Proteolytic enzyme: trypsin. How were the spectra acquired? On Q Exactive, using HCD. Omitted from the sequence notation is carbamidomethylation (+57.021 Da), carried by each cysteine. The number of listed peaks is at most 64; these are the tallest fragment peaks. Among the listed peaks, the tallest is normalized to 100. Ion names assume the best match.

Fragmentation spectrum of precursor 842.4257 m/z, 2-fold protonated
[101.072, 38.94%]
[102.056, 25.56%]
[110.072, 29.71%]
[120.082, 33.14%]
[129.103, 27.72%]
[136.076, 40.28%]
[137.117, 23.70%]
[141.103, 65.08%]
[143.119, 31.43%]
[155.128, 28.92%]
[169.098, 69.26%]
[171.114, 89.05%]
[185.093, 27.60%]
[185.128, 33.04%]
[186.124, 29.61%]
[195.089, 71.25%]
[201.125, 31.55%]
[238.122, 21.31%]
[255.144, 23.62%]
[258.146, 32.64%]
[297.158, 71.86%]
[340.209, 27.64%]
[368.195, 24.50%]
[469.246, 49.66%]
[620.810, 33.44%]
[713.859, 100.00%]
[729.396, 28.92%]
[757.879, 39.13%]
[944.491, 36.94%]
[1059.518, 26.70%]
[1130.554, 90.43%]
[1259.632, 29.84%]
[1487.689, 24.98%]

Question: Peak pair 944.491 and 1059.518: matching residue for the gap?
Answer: The observed gap, 115.027, agrees with the residue mass of aspartate (D), 115.027.

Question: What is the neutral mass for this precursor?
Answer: 1682.837 Da = 2 × (m/z − 1.00728).

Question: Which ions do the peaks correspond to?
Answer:
* 101.07 = imm(Q)
* 102.06 = imm(E)
* 120.08 = imm(F)
* 137.12 = y1-H2O
* 141.10 = internal PA-CO
* 143.12 = a2
* 155.13 = y1
* 169.10 = internal PA
* 171.11 = b2
* 185.09 = internal SP
* 201.13 = internal LS
* 258.15 = b3
* 297.16 = internal PAQ
* 340.21 = y3
* 368.20 = internal PAQA
* 469.25 = y4
* 620.81 = y11-H2O²⁺
* 713.86 = y13²⁺
* 729.40 = y6
* 944.49 = y8
* 1059.52 = y9
* 1130.55 = y10

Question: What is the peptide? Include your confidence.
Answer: GLSPAQADSQFLENAK[Label:13C(6)15N(2)]
Certainty: firm